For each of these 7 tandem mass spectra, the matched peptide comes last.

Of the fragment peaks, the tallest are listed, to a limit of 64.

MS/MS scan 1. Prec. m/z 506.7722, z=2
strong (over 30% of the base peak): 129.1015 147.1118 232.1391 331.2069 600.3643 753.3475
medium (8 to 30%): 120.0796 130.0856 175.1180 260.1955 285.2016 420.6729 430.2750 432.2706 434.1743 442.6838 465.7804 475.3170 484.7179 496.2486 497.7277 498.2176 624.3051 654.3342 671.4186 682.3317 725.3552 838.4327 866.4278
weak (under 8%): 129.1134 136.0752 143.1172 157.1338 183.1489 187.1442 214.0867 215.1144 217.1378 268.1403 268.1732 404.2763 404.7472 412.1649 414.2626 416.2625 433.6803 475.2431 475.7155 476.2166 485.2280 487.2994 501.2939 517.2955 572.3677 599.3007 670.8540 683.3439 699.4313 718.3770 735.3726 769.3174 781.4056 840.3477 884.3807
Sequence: RKFC(+47.98)VVGR 90%
Formula: C42H73N15O12S
Bonds covered: 6 of 7
Protein match: Large ribosomal subunit protein uL13 (rpl-13A, Q27389)
Location: 133-140
Peaks accounted for:
y1	175.1180
y2	232.1391
y3	331.2069
y4	430.2750
b2	285.2016
b3	432.2706
b5	682.3317
b6	781.4056
y2-NH3	215.1144
b2-NH3	268.1732
b3-H2O	414.2626
a1	129.1134
a3	404.2763
a5	654.3342
imm. F	120.0796

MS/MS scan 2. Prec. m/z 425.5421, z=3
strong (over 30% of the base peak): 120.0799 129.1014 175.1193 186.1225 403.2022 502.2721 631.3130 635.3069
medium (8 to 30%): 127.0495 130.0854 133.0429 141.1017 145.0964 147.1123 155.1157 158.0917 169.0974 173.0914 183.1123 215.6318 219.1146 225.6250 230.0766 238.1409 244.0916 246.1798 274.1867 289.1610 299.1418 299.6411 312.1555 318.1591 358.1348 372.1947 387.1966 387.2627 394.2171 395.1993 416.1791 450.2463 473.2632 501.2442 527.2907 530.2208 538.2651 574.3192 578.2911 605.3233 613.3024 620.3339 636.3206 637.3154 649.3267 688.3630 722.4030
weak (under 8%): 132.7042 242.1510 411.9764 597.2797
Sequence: TADQNIEVNNR as its M+1 isotope 99%
Formula: C50H84N18O21
Bonds covered: 8 of 10
Peaks accounted for:
y1	175.1193
y2	289.1610
y3	403.2022
y4	502.2721
y5	631.3130
b2	173.0914
b4	416.1791
b5	530.2208
y1-NH3	158.0917
y5-H2O	613.3024
a2	145.0964
DQN internal	358.1348

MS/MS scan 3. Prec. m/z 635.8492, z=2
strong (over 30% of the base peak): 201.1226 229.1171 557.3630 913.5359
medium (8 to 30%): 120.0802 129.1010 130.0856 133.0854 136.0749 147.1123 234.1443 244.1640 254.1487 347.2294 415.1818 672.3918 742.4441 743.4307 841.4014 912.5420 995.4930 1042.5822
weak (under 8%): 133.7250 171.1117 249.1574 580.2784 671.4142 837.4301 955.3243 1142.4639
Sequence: DLEGLAN(+0.98)PIISK 98%
Formula: C56H95N13O20
Bonds covered: 9 of 11
Protein match: Heat shock protein hsp-1 (hsp-1, P09446)
Location: 599-610
Peaks accounted for:
y1	147.1123
y2	234.1443
y3	347.2294
y5	557.3630
y6	672.3918
y7	743.4307
y9	913.5359
y10	1042.5822
b2	229.1171
b4	415.1818
y1-H2O	129.1010
y1-NH3	130.0856
a2	201.1226
GL internal	171.1117

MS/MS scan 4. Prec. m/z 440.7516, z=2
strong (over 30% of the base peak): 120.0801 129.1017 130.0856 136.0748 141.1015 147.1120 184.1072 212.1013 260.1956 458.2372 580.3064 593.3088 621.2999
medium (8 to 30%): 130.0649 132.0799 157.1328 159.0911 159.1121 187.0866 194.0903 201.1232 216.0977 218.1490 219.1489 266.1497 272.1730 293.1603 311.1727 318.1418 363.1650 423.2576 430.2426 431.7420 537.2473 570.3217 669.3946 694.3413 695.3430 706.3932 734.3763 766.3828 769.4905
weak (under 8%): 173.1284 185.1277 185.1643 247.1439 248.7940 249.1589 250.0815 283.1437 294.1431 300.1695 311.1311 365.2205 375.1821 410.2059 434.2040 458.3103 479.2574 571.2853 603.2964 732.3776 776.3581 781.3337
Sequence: QT(-18.01)VFYLK 85%; or something unlisted 15%
Formula: C44H65N9O10
Bonds covered: 5 of 6
Protein match: Protein arginine N-methyltransferase 1 (prmt-1, Q9U2X0)
Location: 291-297
Peaks accounted for:
y1	147.1120
y2	260.1956
y3	423.2576
y4	570.3217
y5	669.3946
b2	212.1013
b3	311.1727
b4	458.2372
b5	621.2999
b6	734.3763
y1-H2O	129.1017
y1-NH3	130.0856
b2-H2O	194.0903
b3-H2O	293.1603
b3-NH3	294.1431
a2	184.1072
a4	430.2426
a5	593.3088
a6	706.3932
precursor-H2O^2	431.7420
VF-CO internal	219.1489
VF internal	247.1439
VFY internal	410.2059
imm. F	120.0801
imm. Y	136.0748

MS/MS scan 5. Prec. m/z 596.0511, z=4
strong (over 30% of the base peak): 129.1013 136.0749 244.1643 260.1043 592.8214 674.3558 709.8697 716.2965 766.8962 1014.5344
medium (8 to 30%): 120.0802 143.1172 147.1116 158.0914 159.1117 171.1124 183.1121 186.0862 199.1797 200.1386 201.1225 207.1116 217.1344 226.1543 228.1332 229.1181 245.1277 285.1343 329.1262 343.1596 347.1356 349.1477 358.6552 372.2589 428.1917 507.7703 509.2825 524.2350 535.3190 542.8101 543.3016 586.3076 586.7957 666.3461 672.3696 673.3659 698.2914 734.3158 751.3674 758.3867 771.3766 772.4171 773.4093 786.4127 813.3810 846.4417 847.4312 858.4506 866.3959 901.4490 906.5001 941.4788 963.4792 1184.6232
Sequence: VC(+57.02)SVGSGSLNAYGILDNHYKPK as its M+2 isotope 99%
Formula: C104H163N29O33S
Bonds covered: 15 of 21
Protein match: Proteasome subunit pbs-5 (pbs-5, Q9XUV0)
Location: 196-217
Peaks accounted for:
y1	147.1116
y2	244.1643
y3	372.2589
y4	535.3190
y5	672.3696
y6	786.4127
y7	901.4490
y8	1014.5344
y8^2	507.7703
y10	1184.6232
y10^2	592.8214
y11^2	674.3558
y12^2	709.8697
y13^2	766.8962
b2	260.1043
b3	347.1356
b8	734.3158
y1-H2O	129.1013
y2-H2O	226.1543
y13-NH3^2	758.3867
b3-H2O	329.1262
b4-H2O	428.1917
b8-H2O	716.2965
GI-CO internal	143.1172
NA-CO internal	158.0914
GI internal	171.1124
SL-H2O internal	183.1121
NA internal	186.0862
LN-CO internal	200.1386
SL internal	201.1225
LN internal	228.1332
LD internal	229.1181
LDN internal	343.1596
NAY internal	349.1477
imm. Y	136.0749

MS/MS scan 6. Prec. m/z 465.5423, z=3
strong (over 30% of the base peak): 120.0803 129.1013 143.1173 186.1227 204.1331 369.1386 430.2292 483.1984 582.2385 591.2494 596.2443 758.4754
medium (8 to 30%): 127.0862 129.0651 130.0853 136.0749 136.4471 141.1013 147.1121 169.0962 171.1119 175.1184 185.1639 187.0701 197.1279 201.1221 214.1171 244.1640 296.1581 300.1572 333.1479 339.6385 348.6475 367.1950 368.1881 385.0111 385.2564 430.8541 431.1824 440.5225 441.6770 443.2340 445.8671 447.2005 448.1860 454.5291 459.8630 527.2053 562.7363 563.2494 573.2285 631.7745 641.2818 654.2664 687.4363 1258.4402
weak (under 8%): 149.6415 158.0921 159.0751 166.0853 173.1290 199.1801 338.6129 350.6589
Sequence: NVGELADLDPEGK, carrying a calcium ion in place of two protons (+37.947 Da) at an undetermined site 90%
Protein match: Probable arginine kinase ZC434.8 (ZC434.8, Q27535)
Location: 109-121
Peaks accounted for:
y1	147.1121
y2	204.1331
y4	430.2292
y6^2	348.6475
y8^2	441.6770
y10^2	562.7363
y11^2	591.2494
b2	214.1171
y1-H2O	129.1013
y1-NH3	130.0853
y6-H2O^2	339.6385
y12-H2O^2	631.7745
a2	186.1227
precursor-NH3^3	459.8630

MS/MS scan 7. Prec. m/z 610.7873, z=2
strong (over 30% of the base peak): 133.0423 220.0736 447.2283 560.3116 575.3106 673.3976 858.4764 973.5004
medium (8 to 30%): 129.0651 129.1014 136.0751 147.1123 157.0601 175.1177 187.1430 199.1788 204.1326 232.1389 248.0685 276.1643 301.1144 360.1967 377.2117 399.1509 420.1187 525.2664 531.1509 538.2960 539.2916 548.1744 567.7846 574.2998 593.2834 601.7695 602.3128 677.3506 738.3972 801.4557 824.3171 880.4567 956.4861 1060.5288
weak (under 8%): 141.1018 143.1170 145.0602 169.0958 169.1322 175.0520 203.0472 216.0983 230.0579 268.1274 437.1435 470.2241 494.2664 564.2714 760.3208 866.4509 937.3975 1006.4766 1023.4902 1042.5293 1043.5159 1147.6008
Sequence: C(+57.02)SN(+0.98)GQIISQGR 99%
Formula: C47H81N17O19S
Bonds covered: 10 of 10
Protein match: Transforming acid coiled-coil-containing protein 1 (tac-1, G5ECG0)
Location: 83-93
Peaks accounted for:
y1	175.1177
y2	232.1389
y3	360.1967
y4	447.2283
y5	560.3116
y6	673.3976
y7	801.4557
y8	858.4764
y9	973.5004
y10	1060.5288
b2	248.0685
b4	420.1187
b5	548.1744
y10-H2O	1042.5293
b2-H2O	230.0579
b5-NH3	531.1509
a1	133.0423
a2	220.0736
SQ internal	216.0983
N(+0.98)GQ internal	301.1144

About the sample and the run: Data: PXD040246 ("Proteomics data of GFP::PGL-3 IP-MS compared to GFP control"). Sample: Caenorhabditis elegans. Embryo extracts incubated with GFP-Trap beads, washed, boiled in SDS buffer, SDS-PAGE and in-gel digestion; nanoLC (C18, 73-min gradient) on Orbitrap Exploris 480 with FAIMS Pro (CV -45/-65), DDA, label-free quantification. The sample: material: embryos; treatment: heat stress (26 °C); extract: GFP-Trap immunoprecipitation. The proteins were cleaved with trypsin. Which instrument and fragmentation? Orbitrap Exploris 480 and HCD.